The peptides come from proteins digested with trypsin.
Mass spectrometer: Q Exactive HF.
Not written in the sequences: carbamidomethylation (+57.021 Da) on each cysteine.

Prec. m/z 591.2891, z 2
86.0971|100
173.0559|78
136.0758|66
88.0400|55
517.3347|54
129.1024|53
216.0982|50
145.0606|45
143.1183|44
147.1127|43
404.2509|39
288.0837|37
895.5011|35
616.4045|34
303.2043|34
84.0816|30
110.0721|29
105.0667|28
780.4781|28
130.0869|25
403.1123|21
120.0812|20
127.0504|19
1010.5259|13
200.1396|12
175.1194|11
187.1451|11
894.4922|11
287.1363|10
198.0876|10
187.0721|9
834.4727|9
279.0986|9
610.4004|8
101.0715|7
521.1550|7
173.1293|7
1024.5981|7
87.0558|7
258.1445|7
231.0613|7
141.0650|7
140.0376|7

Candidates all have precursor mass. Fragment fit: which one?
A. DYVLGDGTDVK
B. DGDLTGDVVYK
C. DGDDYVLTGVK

Best fit: C
Matches among the b and y ions: 2 for A, 4 for B and 9 for C.

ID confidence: 0.99
Peak labels:
y1	147.11
y3	303.20
y4	404.25
y5	517.33
y6	616.40
y8	894.49
b2	173.06
b3	288.08
b4	403.11
y1-H2O	129.10
y1-NH3	130.09
a1	88.04
a2	145.06
int DD	231.06
int TGV	258.14
int DY	279.10
immonium K-NH3	84.08
immonium L/I	86.10
immonium Y	136.08